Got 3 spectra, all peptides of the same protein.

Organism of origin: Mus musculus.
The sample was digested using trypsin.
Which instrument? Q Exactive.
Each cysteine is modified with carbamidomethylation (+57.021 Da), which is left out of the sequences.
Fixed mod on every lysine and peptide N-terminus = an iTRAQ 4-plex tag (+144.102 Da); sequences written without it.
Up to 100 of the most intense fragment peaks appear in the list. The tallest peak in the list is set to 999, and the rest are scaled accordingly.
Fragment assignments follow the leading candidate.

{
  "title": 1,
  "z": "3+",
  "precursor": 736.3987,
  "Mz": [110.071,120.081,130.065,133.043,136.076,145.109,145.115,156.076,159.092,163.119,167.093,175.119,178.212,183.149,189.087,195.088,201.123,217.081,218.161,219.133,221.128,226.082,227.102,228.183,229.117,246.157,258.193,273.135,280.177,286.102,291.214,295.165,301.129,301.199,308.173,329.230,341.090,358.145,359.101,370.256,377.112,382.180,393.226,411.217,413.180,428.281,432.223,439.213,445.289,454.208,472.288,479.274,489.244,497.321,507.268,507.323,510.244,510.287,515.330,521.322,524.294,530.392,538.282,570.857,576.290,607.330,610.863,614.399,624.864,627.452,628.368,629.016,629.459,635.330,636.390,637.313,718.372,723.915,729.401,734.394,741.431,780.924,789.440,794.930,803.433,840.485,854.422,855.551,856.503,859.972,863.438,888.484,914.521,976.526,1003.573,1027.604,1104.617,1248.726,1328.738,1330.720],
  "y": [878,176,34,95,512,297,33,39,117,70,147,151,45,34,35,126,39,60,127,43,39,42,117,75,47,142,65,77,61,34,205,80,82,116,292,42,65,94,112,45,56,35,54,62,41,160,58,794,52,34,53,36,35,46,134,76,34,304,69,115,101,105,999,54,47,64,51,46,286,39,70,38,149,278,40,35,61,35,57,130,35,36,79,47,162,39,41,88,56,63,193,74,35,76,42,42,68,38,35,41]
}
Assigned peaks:
  295.165 y2 +YL
  432.223 y3 +H
  489.244 y4 +G
  246.157 b1 +T
  393.226 b2 +F
  507.268 b3 +N
  635.330 b4 +Q
  734.394 b5 +V
  863.438 b6 +E
  976.526 b7 +I
  1248.726 b8 +K
  624.864 b8++
  803.433 b11++ +PEM
  859.972 b12++ +I
  888.484 b13++ +G
  607.330 y9-H2O++
  1328.738 b9-NH3
  729.401 b10-NH3++
  218.161 a1
  479.274 a3
  308.173 int. IGH
  358.145 int. PEM
  439.213 int. MIGH
  497.321 int. EIK-H2O
  515.330 int. EIK
  614.399 int. VEIK
  110.071 imm. H
  120.081 imm. F
  136.076 imm. Y
  145.109 intact tag
Hits:
  TFNQVEIKPEMIGHYL - 0.99

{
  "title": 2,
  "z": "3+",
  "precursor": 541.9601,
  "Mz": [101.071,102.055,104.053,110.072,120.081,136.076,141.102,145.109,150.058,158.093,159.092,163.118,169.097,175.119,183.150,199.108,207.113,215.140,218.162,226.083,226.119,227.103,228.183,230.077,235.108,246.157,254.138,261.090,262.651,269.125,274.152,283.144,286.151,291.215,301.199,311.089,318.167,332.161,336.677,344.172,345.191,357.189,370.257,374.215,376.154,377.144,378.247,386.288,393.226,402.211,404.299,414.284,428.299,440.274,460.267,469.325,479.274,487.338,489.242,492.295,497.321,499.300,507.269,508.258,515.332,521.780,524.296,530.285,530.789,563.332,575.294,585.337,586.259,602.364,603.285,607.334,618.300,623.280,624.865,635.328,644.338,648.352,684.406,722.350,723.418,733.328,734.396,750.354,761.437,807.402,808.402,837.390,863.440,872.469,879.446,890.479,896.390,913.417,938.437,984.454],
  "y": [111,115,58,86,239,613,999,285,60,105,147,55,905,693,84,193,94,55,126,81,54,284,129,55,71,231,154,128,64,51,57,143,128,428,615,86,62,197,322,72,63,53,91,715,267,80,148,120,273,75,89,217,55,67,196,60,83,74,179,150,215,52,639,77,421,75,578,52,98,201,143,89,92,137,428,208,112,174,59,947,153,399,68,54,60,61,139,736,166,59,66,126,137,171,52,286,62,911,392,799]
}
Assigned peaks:
  150.058 y1 +M
  376.154 y3 +PE
  648.352 y4 +K
  761.437 y5 +I
  890.479 y6 +E
  246.157 b1 +T
  393.226 b2 +F
  507.269 b3 +N
  635.328 b4 +Q
  734.396 b5 +V
  863.440 b6 +E
  624.865 b8++ +IK
  261.090 y2-H2O
  872.469 y6-H2O
  618.300 b4-NH3
  218.162 a1
  479.274 a3
  607.334 a4
  497.321 int. EIK-H2O
  499.300 int. KPE
  515.332 int. EIK
  101.071 imm. Q
  102.055 imm. E
  104.053 imm. M
  120.081 imm. F
  145.109 intact tag
Hits:
  TFNQVEIKPEM - 0.99

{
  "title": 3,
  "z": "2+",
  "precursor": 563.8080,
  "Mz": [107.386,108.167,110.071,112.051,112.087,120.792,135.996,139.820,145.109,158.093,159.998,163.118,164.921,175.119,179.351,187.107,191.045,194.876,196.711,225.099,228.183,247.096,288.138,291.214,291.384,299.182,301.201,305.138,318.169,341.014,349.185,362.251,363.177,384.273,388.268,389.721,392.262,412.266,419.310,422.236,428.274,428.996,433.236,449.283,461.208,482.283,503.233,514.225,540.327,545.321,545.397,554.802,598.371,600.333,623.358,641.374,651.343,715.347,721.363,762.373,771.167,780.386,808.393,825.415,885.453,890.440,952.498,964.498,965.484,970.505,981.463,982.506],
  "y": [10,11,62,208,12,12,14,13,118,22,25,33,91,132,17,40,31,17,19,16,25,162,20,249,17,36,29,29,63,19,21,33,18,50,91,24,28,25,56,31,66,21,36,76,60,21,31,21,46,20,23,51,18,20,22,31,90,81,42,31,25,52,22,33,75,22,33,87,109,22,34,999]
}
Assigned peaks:
  175.119 y1 +R
  349.185 y3 +SS
  715.347 y7
  885.453 y9 +GI
  299.182 b2 +PG
  412.266 b3 +I
  540.327 b5 +GA
  641.374 b6 +T
  389.721 b7++ +H
  433.236 b8++ +S
  952.498 b9 +S
  158.093 y1-NH3
  623.358 b6-H2O
  384.273 a3
  554.802 parent-H2O++
  110.071 imm. H
  112.087 imm. R-NH3
  145.109 intact tag
Hits:
  PGIGATHSSR - 0.99

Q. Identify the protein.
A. Small ribosomal subunit protein uS19 (Rps15, P62843).

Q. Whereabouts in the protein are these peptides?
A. TFNQVEIKPEM (101-111), TFNQVEIKPEMIGHYL (101-116), PGIGATHSSR (131-140).

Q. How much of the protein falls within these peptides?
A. That is 26 of 145 residues, so 18%.